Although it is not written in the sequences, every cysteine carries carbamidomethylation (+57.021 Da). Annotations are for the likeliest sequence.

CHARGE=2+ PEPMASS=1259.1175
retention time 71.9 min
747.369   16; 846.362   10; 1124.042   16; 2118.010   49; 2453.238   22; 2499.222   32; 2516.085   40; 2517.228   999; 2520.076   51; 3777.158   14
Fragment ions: 747.369: y7, 2118.010: y21, 2517.228: precursor
Hits: {"LSAQPGSLCGLSAVDQSVGIM(+15.99)EPGK": "60%"}

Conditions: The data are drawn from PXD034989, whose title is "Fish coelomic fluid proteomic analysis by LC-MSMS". For digestion, trypsin was used. Instrument | timsTOF Pro.